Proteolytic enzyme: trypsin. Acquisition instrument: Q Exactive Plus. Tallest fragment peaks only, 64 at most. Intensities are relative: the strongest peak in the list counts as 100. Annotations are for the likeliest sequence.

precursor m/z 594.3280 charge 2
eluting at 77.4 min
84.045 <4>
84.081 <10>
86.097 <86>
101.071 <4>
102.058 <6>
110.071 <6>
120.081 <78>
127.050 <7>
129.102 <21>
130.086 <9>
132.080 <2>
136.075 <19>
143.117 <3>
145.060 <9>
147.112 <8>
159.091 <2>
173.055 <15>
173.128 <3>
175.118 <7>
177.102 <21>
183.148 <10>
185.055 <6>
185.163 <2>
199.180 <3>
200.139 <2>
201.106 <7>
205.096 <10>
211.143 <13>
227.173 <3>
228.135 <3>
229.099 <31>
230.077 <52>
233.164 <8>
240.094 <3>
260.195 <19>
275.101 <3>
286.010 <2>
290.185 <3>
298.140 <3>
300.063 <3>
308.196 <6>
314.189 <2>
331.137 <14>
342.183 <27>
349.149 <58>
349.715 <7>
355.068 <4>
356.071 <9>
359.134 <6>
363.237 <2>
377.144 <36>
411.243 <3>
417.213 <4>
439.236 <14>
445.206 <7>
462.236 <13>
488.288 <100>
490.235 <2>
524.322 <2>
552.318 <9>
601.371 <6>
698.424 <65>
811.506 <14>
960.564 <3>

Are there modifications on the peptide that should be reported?
Reportable modification: yes; deamidation on N1.

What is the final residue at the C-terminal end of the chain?
K, lysine.

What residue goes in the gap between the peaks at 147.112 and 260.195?
Delta = 113.083; match: leucine or isoleucine (L/I) (residue mass 113.084).

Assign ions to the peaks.
y1 +K 147.112
y2 +I 260.195
y4 +PM 488.288
y5 +L 601.371
y6 +P 698.424
y6^2 349.715
y7 +I 811.506
b2 +N(deam)G 173.055
b3 +G 230.077
b4 +F 377.144
y1-H2O 129.102
y1-NH3 130.086
b4-H2O 359.134
a2 145.060
a4 349.149
int GF-CO 177.102
int IP-CO 183.148
int PM-CO 201.106
int GF 205.096
int IP 211.143
int PM 229.099
int PLP 308.196
int LPM 342.183
int PLPM 439.236
int PLPMI 552.318
immonium K-NH3 84.081
immonium L/I 86.097
immonium F 120.081

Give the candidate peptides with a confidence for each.
N(deam)GGFIPLPMIK - 99%